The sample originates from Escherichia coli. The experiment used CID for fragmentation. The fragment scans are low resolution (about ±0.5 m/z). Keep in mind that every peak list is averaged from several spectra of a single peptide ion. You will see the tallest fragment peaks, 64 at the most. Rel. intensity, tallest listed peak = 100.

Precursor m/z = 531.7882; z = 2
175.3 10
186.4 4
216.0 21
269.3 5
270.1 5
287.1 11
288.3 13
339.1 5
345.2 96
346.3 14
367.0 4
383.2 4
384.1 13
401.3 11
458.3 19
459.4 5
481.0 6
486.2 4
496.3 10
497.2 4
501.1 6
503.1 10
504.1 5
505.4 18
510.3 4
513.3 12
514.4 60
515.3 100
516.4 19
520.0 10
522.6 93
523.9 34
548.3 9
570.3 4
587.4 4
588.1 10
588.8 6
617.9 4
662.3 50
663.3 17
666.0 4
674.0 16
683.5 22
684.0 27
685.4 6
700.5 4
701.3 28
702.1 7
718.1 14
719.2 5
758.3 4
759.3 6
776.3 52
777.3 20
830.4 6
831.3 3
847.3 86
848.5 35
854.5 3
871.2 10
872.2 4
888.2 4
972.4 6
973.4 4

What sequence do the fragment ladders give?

The 2+ precursor at m/z 531.7882 corresponds to a neutral mass of 1061.562 Da.

Series: y; read from: C-terminus; start: water plus a proton (19.018):
y1 175.3: +156.3 = R
y2 288.3: +113.0 = L/I
y3 345.2: +56.9 = G
y4 458.3: +113.1 = L/I
y5 515.3: +57.0 = G
y6 662.3: +147.0 = F
y7 776.3: +114.0 = N
y8 847.3: +71.0 = A
Mass difference, last y ion to MH+: 215.3 = a gap that fits K/Q + S, or N + T (order open)

b series, N-terminal end first, starting from the mass of a proton (1.007):
b2 216.0: +215.0 = a gap that fits K/Q + S, or N + T (order open)
b3 287.1: +71.1 = A
b4 401.3: +114.2 = N
b5 548.3: +147.0 = F
b7 718.1: +169.8 = a gap that fits A + V, or G + L/I (order open)
b9 888.2: +170.1 = a gap that fits A + V, or G + L/I (order open)
Whole peptide (MH+, less water) minus the last b ion: 156.4 = R

These singly charged ions give only part of the sequence: [215.0 Da]ANFGLGLR. L is written for L/I.

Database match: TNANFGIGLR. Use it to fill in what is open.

Gap 215.0 -> TN (215.091)
The peptide's calculated mass is 1061.562 Da.

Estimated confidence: confident
Ions assigned: 515.3 is y_5 | 345.2 is y_3 | 522.6 is p-18(2+) | 847.3 is y_8 | 776.3 is y_7 | 662.3 is y_6 | 701.3 is b_7-17 | 216.0 is b_2 | 777.3 is y_7+i | 516.4 is y_5+i | 458.3 is y_4 | 663.3 is y_6+i | 718.1 is b_7 | 384.1 is b_4-17 | 288.3 is y_2 | 401.3 is b_4 | 287.1 is b_3 | 175.3 is y_1 | 588.1 is b_6-17 | 548.3 is b_5 | 830.4 is y_8-17 | 759.3 is y_7-17 | 459.4 is y_4+i | 719.2 is b_7+i | 383.2 is b_4-18 | 888.2 is b_9 | 831.3 is y_8-17+i